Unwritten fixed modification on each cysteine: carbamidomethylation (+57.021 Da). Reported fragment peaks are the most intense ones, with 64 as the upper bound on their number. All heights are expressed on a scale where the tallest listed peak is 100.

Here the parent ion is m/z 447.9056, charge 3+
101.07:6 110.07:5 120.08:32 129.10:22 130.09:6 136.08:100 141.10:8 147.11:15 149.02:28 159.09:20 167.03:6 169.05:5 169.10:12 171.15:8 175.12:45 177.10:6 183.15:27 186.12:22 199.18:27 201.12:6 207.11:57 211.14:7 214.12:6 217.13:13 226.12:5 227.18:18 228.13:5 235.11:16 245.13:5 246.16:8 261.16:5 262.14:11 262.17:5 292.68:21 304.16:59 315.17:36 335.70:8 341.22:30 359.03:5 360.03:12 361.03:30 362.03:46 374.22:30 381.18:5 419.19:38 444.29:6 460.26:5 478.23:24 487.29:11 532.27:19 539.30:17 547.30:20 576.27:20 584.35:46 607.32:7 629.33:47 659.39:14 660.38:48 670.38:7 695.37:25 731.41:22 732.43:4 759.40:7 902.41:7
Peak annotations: y1 = 175.12 | a2 = 199.18 | b2 = 227.18 | y2 = 304.16 | y5^2+ = 315.17 | b3 = 341.22 | y3 = 419.19 | y4 = 532.27 | y5 = 629.33 | b7-H2O = 695.37 | y8 = 902.41
Hits:
1. IINVTGDPIDER: 99%
PTMs: none | Elemental formula: C57H96N16O21 | Calculated mass: 1340.6936 Da | Error: +1.0 ppm | Share of listed intensity explained: 28% | Bond coverage: 8 of 11 | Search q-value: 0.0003 | From protein: ATP synthase subunit beta (SMACR_04164, A0A8S8ZKG8) | Protein's organism: Sordaria macrospora | Observed mass: 1340.695 Da

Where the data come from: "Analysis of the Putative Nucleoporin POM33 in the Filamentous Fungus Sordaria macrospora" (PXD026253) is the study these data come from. The sample was prepared from Sordaria macrospora. Sample conditions: material: mycelium; medium: biomalt maize medium (BMM), liquid; time: 3 days growth; extract: anti-TagRFP-T pulldown, in-gel tryptic digest. The protein sample was treated with trypsin for digestion. The mass spectrometer used for acquisition was Q Exactive HF. The software merged each recognised isotope cluster into one peak at charge 1.